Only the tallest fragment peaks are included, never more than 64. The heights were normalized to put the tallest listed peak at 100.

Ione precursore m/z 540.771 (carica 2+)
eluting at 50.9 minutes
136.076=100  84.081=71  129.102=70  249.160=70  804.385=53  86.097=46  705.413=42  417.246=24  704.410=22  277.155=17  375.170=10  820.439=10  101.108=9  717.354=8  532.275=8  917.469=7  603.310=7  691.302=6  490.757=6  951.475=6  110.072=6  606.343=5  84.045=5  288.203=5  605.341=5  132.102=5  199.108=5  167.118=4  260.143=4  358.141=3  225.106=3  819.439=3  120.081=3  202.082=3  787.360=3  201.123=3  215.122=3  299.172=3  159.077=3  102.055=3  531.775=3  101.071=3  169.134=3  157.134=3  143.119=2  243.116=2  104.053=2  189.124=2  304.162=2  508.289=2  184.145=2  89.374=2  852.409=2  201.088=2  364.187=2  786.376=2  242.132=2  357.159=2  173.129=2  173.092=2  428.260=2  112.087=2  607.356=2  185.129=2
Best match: YLSNADERL
Estimated probability: 99%
PTMs: none; Chemical formula: C46H73N13O17; Theoretical neutral mass: 1079.5247 Da; Share of listed intensity explained: 52%; Cleavages seen: 8 of 8; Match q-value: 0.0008; Source protein: Cytoplasmic dynein 1 heavy chain 1 (DYNC1H1, Q14204); Location: 3552-3560; Precursor neutral mass: 1079.527 Da
Matched peaks:
- 84.05: imm E-H2O
- 86.10: imm L/I
- 102.06: imm E
- 112.09: imm R-NH3
- 132.10: y1
- 136.08: imm Y
- 173.13: int. LS-CO
- 201.12: int. LS
- 202.08: int. SN
- 249.16: a2
- 277.16: b2
- 288.20: y2
- 364.19: b3
- 417.25: y3
- 532.28: y4
- 603.31: y5
- 717.35: y6
- 786.38: y7-H2O
- 787.36: y7-NH3
- 804.39: y7
- 917.47: y8
Likely co-fragmented peptide: KMDPVAYRV, 2+, precursor 539.79. Ions: b2 260.14, b3 375.17, y4 508.29, y5 607.36, y6 704.41, y7 819.44

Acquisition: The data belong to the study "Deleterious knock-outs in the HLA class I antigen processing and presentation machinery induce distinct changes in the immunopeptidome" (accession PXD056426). Organism(s): Homo sapiens. Sample details: strain: HAP1; material: cultured cells; extract: HLA class I immunopeptides (W6/32 immunoprecipitation). No digest: the peptides were measured without adding a protease. Precursors were fragmented using HCD; instrument: Q Exactive HF.